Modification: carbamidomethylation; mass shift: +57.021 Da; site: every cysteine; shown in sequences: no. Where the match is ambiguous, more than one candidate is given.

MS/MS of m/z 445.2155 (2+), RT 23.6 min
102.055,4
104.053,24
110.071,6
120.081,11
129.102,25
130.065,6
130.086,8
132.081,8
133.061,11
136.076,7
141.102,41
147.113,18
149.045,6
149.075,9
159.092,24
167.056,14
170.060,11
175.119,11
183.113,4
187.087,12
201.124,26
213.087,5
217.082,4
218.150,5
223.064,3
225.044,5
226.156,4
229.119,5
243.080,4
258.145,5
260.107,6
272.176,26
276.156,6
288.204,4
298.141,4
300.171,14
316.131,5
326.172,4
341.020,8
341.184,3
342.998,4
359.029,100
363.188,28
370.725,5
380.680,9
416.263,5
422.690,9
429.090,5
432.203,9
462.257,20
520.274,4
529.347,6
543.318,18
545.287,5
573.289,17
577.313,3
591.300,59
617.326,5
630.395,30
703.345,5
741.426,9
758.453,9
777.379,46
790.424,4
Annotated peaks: y1+ +K 147.113, y2+ +A 218.150, y5+ +PDI 543.318, y6+ +C 703.345, y1-H2O+ 129.102, y1-NH3+ 130.086, y2-NH3+ 201.124, W immonium 159.092
Proposed sequence: WCPDIAK
Probability: 0.75
Next best: none
Measured neutral mass: 888.416 Da

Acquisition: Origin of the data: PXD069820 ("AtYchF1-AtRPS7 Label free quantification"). Source organism: Arabidopsis thaliana. Experimental condition: material: whole seedlings; time: 11 days old. Enzyme: trypsin. Instrument and fragmentation method: Orbitrap Fusion Lumos, HCD.